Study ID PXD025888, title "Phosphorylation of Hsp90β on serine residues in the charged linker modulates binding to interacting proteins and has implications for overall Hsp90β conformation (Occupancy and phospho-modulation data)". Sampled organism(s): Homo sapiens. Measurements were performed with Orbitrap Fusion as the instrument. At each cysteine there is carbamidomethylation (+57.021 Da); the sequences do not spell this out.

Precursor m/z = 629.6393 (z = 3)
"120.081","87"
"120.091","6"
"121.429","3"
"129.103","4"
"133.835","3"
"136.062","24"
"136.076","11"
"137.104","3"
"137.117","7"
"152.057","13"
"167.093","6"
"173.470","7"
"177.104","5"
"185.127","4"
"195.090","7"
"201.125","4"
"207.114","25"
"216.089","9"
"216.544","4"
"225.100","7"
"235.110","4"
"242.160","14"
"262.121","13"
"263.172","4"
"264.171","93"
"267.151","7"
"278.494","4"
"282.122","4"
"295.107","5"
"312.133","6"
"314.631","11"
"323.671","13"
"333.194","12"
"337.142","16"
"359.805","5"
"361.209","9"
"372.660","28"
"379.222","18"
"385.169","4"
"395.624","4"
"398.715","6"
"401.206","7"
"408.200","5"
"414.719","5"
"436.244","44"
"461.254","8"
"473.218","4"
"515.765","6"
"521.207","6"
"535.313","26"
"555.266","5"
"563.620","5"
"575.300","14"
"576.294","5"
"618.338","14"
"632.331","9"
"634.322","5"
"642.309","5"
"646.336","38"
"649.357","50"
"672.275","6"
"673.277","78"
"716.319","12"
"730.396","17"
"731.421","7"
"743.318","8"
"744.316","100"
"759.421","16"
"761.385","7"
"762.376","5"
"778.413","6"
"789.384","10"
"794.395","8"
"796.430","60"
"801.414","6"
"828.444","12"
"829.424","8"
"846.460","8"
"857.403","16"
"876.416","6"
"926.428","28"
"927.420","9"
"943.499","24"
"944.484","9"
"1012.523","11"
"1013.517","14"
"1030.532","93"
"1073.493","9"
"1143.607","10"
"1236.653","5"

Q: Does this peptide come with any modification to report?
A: Yes, a heavy SILAC label on R1, phosphorylation on S3 and a heavy SILAC label on K16.

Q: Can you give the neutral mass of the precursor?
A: The m/z less the proton mass (1.00728), all multiplied by 3, is 1885.896 Da.

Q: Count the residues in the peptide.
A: Residue count: 16.

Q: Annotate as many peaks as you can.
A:
120.081: Imm-F
137.117: y(1)-H2O
167.093: int(GH-CO)
185.127: int(AI)
195.090: int(GH)
201.125: int(IS)
207.114: int(SF-CO)
216.089: b(3)²⁺
225.100: int(HS)
235.110: int(SF)
242.160: y(2)
262.121: int(FN)
264.171: b(2)
282.122: int(GHS)
323.671: b(6)-H3PO4²⁺
333.194: b(3)-H3PO4
337.142: b(5)²⁺
361.209: y(3)-H2O
372.660: b(6)²⁺
379.222: y(3)
398.715: y(7)²⁺
408.200: int(NVGH)
436.244: y(4)
461.254: b(4)-H3PO4
515.765: y(9)²⁺
535.313: y(5)
575.300: b(5)-H3PO4
576.294: b(5)-H3PO4 M+1
632.331: y(6)-NH3
646.336: b(6)-H3PO4
649.357: y(6)
673.277: b(5)
716.319: a(6)
744.316: b(6)
759.421: b(7)-H3PO4
778.413: y(7)-H2O
796.430: y(7)
846.460: b(8)-H3PO4
857.403: b(7)
926.428: b(8)-H2O
927.420: b(8)-H2O M+1
943.499: y(8)
1012.523: y(9)-H2O
1013.517: y(9)-NH3
1030.532: y(9)
1073.493: b(9)-H2O
1143.607: y(10)

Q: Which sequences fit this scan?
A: R[Label:13C(6)15N(4)]PS[Phospho]QNAISFFNVGHSK[Label:13C(6)15N(2)] - very strong, 99%